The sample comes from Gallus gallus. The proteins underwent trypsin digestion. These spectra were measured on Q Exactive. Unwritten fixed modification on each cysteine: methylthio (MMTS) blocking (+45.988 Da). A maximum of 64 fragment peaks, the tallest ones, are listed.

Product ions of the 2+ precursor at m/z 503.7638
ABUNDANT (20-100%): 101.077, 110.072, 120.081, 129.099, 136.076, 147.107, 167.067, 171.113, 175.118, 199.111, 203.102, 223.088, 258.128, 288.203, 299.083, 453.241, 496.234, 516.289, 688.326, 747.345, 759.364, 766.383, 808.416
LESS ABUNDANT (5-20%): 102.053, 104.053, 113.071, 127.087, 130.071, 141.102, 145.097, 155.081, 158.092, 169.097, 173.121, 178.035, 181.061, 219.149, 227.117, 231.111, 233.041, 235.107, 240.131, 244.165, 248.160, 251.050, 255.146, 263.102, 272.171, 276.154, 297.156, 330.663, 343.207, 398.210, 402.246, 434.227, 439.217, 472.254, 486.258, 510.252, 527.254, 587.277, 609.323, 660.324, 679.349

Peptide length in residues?
9 residues in total.

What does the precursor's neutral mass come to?
With 1.00728 as the proton mass, (m/z − 1.00728) × 2 = 1005.513 Da.

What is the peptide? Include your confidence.
- TPAQVAYEK 0.99

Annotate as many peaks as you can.
| m/z | ion |
|---|---|
| 136.076 | Y immonium |
| 171.113 | a2 |
| 199.111 | b2 |
| 276.154 | y2 |
| 398.210 | b4 |
| 439.217 | y3 |
| 453.241 | y8^2 |
| 510.252 | y4 |
| 609.323 | y5 |
| 808.416 | y7 |

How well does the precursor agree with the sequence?
Error -0.1 ppm vs. calculated m/z 503.7638.